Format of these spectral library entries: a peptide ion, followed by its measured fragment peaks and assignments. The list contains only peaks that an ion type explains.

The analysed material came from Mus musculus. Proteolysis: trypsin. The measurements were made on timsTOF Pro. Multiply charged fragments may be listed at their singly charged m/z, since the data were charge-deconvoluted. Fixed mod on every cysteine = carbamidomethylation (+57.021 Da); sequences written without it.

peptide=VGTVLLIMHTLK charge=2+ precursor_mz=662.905
240.13/50 "b3-H2O"
258.15/25 "b3"
329.22/64 "a4"
339.20/46 "b4-H2O"
357.22/45 "b4"
361.24/25 "y3"
371.23/36 "GTVL internal"
452.29/23 "b5-H2O"
498.30/60 "y4"
565.37/70 "b6-H2O"
583.38/42 "b6"
584.86/11 "y10^2+"
629.35/117 "y5"
678.45/29 "b7-H2O"
724.41/14 "y6-H2O"
742.43/319 "y6"
837.52/12 "y7-H2O"
855.51/351 "y7"
964.55/10 "b9"
968.60/440 "y8"
1065.61/20 "b10"
1067.66/57 "y9"
1168.71/18 "y10"
1178.69/12 "b11"
1225.74/115 "y11"
1324.80/999 "precursor"
Assignment confidence: high, 99%

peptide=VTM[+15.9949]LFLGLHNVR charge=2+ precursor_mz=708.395
348.16/20 "b3"
388.24/24 "y3"
525.29/40 "y4"
590.30/10 "b5-H2O"
638.37/64 "y5"
693.40/13 "a6"
695.39/187 "y6"
721.40/27 "b6"
808.48/189 "y7"
891.50/21 "b8"
955.54/132 "y8"
1028.56/11 "b9"
1068.63/59 "y9"
1215.65/136 "y10"
1316.71/95 "y11"
1415.78/999 "precursor"
Assignment confidence: high, 99%

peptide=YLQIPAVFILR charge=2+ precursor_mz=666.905
249.16/22 "a2"
277.16/57 "b2"
405.21/218 "b3"
408.26/16 "y7^2+"
518.30/134 "b4"
528.83/19 "y9^2+"
548.36/40 "y4"
647.43/34 "y5"
658.40/16 "precursor-NH3^2+"
718.46/15 "y6"
815.51/999 "y7"
928.60/244 "y8"
1056.66/144 "y9"
1332.80/138 "precursor"
Assignment confidence: high, 99%

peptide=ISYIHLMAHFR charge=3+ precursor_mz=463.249
387.71/12 "y6^2+"
414.21/25 "YIH internal"
425.56/15 "y10^3+"
477.27/13 "b4"
530.28/28 "y4"
614.33/14 "b5"
661.32/57 "y5"
727.42/15 "b6"
774.41/107 "y6"
911.47/117 "y7"
1024.54/54 "y8"
1187.62/385 "y9"
1274.65/999 "y10"
1387.73/444 "precursor"
Assignment confidence: high, 99%